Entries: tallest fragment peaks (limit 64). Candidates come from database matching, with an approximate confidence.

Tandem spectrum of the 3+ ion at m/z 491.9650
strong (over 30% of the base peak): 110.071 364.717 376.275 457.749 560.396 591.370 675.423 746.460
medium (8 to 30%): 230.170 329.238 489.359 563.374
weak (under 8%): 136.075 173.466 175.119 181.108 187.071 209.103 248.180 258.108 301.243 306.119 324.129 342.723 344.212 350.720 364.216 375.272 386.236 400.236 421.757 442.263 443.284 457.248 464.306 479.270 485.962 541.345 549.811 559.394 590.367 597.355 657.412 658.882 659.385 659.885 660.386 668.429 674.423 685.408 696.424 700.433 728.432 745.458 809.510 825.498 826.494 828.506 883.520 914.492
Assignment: [TMT6plex]-VYVHADAIK[TMT6plex] (prob. 0.99)
Theoretical neutral mass: 1472.8757 Da
Bond coverage: 7 of 8
Order not fixed by the main ion series: Y2-V3
Assignments:
110.07  Imm-H
136.08  Imm-Y
181.11  internal HA-CO
187.07  internal AD
209.10  internal HA
230.17  cleaved tag
258.11  internal ADA
301.24  a1
324.13  internal HAD
329.24  b1
364.72  b4++
376.28  y1
400.24  b5++
442.26  y6++
457.75  b6++
464.31  a2
485.96  precursor-H2O+++
489.36  y2
549.81  b8++
560.40  y3
563.37  a3
591.37  b3
657.41  y4-H2O
675.42  y4
700.43  a4
728.43  b4
746.46  y5
883.52  y6
914.49  b6

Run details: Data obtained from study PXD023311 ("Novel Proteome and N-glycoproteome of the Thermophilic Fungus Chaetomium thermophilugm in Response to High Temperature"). The sample analysed here came from Thermochaetoides thermophila. Sample conditions: strain: CGMCC 3.17990; material: mycelium; medium: CCM medium; time: 3 days growth; temperature: 30, 50 and 55 °C mixed in one TMT set; fraction: 4. Proteolysis: trypsin. Fragment spectra were generated by HCD and measured on Q Exactive Plus.